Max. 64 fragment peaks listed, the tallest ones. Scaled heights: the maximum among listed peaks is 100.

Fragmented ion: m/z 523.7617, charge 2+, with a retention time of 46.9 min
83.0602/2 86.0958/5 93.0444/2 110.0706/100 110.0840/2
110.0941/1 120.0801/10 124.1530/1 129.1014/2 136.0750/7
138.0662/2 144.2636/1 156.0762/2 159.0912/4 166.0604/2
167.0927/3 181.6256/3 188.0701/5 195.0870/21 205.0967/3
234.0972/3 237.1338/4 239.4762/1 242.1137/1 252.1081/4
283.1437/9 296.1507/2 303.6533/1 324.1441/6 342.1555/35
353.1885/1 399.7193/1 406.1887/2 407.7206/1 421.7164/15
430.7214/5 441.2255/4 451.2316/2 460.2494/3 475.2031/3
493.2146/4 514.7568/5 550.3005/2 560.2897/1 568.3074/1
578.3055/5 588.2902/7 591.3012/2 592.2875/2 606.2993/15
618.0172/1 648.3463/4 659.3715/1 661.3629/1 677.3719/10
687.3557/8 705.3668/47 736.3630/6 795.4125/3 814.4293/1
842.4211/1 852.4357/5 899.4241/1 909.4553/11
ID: HGGPGSIVHW
Match probability: 99%
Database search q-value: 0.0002 | Observed mass: 1045.509 Da | Residues whose order the peaks leave open: P4-S6
Peak identities: 86.0958 is imm L/I, 110.0706 is imm H, 159.0912 is imm W, 167.0927 is a2, 195.0870 is b2, 205.0967 is y1, 234.0972 is b3-H2O, 237.1338 is internal-VH, 242.1137 is internal-PGS, 252.1081 is b3, 303.6533 is b7++, 324.1441 is y2-H2O, 342.1555 is y2, 353.1885 is b8++, 421.7164 is b9++, 441.2255 is y3, 475.2031 is b6-H2O, 493.2146 is b6, 514.7568 is p-H2O++, 578.3055 is a7, 588.2902 is b7-H2O, 606.2993 is b7, 677.3719 is a8, 687.3557 is b8-H2O, 705.3668 is b8, 795.4125 is y7, 814.4293 is a9, 842.4211 is b9, 852.4357 is y8, 909.4553 is y9

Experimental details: Source species: Arabidopsis thaliana. Sample conditions: genotype: DCS2 overexpression (YFP tag); treatment: immunoprecipitation bait DCS2 (YFP tag). The peptides come from proteins digested with trypsin. Instrument = Orbitrap Fusion; fragmentation = HCD.